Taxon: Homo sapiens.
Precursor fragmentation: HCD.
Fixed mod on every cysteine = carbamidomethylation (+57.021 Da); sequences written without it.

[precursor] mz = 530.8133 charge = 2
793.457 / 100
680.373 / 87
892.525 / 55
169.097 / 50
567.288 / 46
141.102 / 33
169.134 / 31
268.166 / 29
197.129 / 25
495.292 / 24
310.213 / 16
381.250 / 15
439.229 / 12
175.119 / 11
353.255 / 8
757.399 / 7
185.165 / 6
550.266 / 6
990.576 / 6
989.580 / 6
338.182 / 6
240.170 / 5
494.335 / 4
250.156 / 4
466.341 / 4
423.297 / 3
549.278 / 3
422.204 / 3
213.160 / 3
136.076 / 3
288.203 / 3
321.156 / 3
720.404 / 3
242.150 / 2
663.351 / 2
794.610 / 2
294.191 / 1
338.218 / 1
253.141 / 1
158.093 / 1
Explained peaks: imm. Y at 136.08, a2 at 141.10, y1-NH3 at 158.09, b2 at 169.10, internal PV-CO at 169.13, y1 at 175.12, internal VL-CO at 185.17, internal PV at 197.13, internal VL at 213.16, a3 at 240.17, internal LQ at 242.15, b3-H2O at 250.16, b3 at 268.17, internal PVL at 310.21, y2-NH3 at 321.16, y2 at 338.18, a4 at 353.26, b4 at 381.25, y3-NH3 at 422.20, internal PVLL at 423.30, y3 at 439.23, a5 at 466.34, b5 at 494.34, y8^2 at 495.29, y4-H2O at 549.28, y4-NH3 at 550.27, y4 at 567.29, y5-NH3 at 663.35, y5 at 680.37, y6 at 793.46, y7 at 892.53, y8 at 989.58, y8 13C at 990.58
Shortlist:
* APVLLQTYR [99%]
Modifications: none | Intensity explained: 97%